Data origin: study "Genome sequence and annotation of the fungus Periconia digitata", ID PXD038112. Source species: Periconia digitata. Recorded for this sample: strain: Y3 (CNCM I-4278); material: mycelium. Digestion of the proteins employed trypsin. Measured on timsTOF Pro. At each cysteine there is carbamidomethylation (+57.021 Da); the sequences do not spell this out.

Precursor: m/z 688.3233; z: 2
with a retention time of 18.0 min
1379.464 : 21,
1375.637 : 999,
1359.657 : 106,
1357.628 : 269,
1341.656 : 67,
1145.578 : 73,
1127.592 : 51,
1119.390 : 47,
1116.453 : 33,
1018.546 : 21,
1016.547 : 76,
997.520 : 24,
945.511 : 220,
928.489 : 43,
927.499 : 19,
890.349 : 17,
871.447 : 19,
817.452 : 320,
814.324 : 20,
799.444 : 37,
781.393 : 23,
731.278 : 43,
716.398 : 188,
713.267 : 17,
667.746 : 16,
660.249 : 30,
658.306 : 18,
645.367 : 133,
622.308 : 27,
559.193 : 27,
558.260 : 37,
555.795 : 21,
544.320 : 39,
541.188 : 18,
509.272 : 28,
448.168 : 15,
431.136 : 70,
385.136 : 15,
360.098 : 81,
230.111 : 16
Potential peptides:
1) DDEAQTATFHLK | firm
Modifications: none; Elemental formula: C59H90N16O22; Calculated monoisotopic mass: 1374.6416 Da; Cleavages seen: 8 of 11; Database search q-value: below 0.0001; Protein match: Uncharacterized protein (PDIGIT_LOCUS4897, A0A9W4XH93); Taxon: Periconia digitata
Fragment assignments: 230.111: internal-QT | 360.098: b3 | 431.136: b4 | 541.188: b5-H2O | 544.320: y4 | 559.193: b5 | 622.308: y11-NH3^2+ | 645.367: y5 | 660.249: b6 | 713.267: b7-H2O | 716.398: y6 | 731.278: b7 | 799.444: y7-H2O | 814.324: b8-H2O | 817.452: y7 | 927.499: y8-H2O | 928.489: y8-NH3 | 945.511: y8 | 1016.547: y9 | 1116.453: b10 | 1127.592: y10-H2O | 1145.578: y10 | 1375.637: prec